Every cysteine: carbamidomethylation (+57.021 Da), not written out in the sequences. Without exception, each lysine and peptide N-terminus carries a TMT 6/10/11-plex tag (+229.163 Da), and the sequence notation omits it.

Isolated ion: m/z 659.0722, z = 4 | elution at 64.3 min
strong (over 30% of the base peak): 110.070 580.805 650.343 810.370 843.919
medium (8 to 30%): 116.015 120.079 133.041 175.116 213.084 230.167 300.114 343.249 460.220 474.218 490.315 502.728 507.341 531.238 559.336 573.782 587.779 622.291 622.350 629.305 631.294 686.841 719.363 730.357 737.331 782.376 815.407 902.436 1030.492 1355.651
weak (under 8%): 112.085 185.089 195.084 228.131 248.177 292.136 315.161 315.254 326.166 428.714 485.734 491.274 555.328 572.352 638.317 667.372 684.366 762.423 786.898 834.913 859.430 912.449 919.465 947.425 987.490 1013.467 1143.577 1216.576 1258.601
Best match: IFCCHGGLSPDLQSMEQIRR
Certainty: 99%
Mods: only the fixed ones
Elemental formula: C108[13C]4H182N33[15N]O33S3
Share of listed intensity explained: 83%
Neutral mass: 2632.260 Da
Residues whose order the peaks leave open: L12-Q13, S14-E16, Q17-R19
Fragment annotation: 110.070 is imm H, 112.085 is imm R-NH3, 120.079 is imm F, 133.041 is imm C(cam), 175.116 is y_1, 185.089 is SP internal, 195.084 is HG internal, 213.084 is PD internal, 228.131 is GGL internal, 230.167 is intact tag, 300.114 is SPD internal, 315.161 is GGLS internal, 315.254 is a_1, 326.166 is PDL internal, 343.249 is b_1, 474.218 is b_5 2+, 490.315 is b_2, 502.728 is b_6 2+, 531.238 is b_7 2+, 555.328 is y_4-NH3, 572.352 is y_4, 580.805 is y_9 2+, 587.779 is b_8 2+, 622.291 is b_9-H2O 2+, 622.350 is a_3, 631.294 is b_9 2+, 638.317 is y_10 2+, 650.343 is b_3, 684.366 is y_5-NH3, 686.841 is y_11 2+, 730.357 is y_12 2+, 737.331 is b_11 2+, 782.376 is a_4, 786.898 is y_13 2+, 810.370 is b_4, 815.407 is y_14 2+, 834.913 is y_15-H2O 2+, 843.919 is y_15 2+, 902.436 is y_7-NH3, 912.449 is y_16 2+, 919.465 is y_7, 947.425 is b_5, 1030.492 is y_8-NH3, 1143.577 is y_9-NH3, 1258.601 is y_10-NH3, 1355.651 is y_11-NH3

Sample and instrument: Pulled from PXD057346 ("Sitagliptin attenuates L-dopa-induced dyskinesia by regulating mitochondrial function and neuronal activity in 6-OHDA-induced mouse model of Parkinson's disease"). Species sampled: Mus musculus. Sample conditions: run type: fraction series; material: striatum; mixed conditions: vehicle + L-dopa and sitagliptin + L-dopa; fraction: fraction 11. Digestion of the proteins employed trypsin. Acquisition: HCD on Orbitrap Exploris 240.